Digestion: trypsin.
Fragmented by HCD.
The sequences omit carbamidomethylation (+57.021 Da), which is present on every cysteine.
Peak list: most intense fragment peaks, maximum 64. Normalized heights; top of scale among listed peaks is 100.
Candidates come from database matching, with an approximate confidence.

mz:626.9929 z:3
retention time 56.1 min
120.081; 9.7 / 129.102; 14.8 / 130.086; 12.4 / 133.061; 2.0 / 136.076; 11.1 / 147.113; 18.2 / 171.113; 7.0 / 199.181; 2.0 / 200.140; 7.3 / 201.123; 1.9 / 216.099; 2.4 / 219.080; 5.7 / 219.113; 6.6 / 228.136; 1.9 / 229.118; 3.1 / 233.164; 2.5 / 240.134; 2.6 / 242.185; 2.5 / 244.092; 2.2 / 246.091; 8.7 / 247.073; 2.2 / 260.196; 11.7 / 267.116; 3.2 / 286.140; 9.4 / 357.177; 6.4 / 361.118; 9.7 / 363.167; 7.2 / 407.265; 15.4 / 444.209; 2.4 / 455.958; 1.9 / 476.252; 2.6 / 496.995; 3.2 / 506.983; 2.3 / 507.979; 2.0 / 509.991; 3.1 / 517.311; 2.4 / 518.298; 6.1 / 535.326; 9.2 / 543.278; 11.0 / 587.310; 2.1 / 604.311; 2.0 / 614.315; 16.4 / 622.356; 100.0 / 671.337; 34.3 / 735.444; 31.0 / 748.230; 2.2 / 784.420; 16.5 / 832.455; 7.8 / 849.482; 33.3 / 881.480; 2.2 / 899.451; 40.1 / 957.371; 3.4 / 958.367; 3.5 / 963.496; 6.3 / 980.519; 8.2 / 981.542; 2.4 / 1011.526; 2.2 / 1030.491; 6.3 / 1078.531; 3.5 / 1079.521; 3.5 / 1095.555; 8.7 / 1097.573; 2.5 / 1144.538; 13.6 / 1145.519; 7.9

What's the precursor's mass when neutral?
Applying (m/z − 1.00728) × 3 yields 1877.957 Da.

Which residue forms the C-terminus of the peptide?
Lysine, i.e. K.

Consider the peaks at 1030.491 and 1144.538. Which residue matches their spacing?
The separation is 114.047, consistent with asparagine (N) at residue mass 114.043.

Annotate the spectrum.
147.113 y(1)+, 260.196 y(2)+, 407.265 y(3)+, 535.326 y(4)+, 622.356 y(5)+, 735.444 y(6)+, 849.482 y(7)+, 980.519 y(8)+, 1095.555 y(9)+, 444.209 b(4)+, 543.278 b(5)+, 614.315 b(6)+, 671.337 b(7)+, 784.420 b(8)+, 899.451 b(9)+, 1030.491 b(10)+, 1144.538 b(11)+, 129.102 y(1)-H2O+, 130.086 y(1)-NH3+, 242.185 y(2)-H2O+, 517.311 y(4)-H2O+, 518.298 y(4)-NH3+, 832.455 y(7)-NH3+, 963.496 y(8)-NH3+, 1078.531 y(9)-NH3+, 240.134 b(2)-H2O+, 171.113 int(VA), 200.140 int(NI-CO), 201.123 int(IS), 216.099 int(SQ), 219.080 int(DM-CO), 228.136 int(NI), 229.118 int(EV), 246.091 int(MN), 247.073 int(DM), 286.140 int(GEV), 357.177 int(GEVA), 361.118 int(DMN), 363.167 int(SQF), 476.252 int(ISQF), 120.081 F immonium

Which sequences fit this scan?
KEGEVAGLDMNISQFLK (prob. 99%)

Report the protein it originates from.
Poly [ADP-ribose] polymerase tankyrase-1 (TNKS, O95271), residues 1020 to 1036.

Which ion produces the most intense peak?
m/z 622.356: y(5)+, the last 5 residues (SQFLK), charge 1+.